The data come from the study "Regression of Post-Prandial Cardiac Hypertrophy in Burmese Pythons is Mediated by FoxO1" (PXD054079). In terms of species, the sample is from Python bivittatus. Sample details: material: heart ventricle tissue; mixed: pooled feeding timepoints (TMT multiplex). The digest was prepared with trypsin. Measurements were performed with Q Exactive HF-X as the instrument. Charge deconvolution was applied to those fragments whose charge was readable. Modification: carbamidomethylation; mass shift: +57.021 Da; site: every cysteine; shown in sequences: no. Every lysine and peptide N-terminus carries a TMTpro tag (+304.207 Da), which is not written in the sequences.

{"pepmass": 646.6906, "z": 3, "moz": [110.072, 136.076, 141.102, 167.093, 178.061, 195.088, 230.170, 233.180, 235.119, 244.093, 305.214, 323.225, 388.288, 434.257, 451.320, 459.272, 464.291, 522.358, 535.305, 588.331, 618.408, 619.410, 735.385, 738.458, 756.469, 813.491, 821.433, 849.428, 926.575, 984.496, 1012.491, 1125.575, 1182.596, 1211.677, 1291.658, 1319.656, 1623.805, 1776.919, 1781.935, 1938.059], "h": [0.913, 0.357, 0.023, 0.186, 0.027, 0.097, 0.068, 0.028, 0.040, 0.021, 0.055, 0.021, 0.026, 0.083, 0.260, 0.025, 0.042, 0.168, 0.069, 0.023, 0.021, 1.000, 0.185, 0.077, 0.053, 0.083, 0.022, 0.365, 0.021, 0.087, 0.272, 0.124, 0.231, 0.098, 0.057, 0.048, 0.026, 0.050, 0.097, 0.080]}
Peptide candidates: {"ETAENYLGHPAK": "confident"}
Elemental formula: C74[13C]14H138N18[15N]4O26 | Error: -0.2 ppm | Intensity explained: 90% | Bond coverage: 10 of 11 | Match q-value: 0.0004 | Protein's organism: Python bivittatus | Residues the ladder does not order: A3-E4
Labelled peaks: 451.320 = y1, 522.358 = y2, 619.410 = y3, 756.469 = y4, 813.491 = y5, 926.575 = y6, 434.257 = b1, 535.305 = b2, 735.385 = b4, 849.428 = b5, 1012.491 = b6, 1125.575 = b7, 1182.596 = b8, 1319.656 = b9, 738.458 = y4-H2O, 588.331 = b3-H2O, 821.433 = a5, 984.496 = a6, 1291.658 = a9, 1938.059 = p, 167.093 = int. GH-CO, 195.088 = int. GH, 235.119 = int. HP, 244.093 = int. EN, 110.072 = Imm-H, 136.076 = Imm-Y, 305.214 = whole tag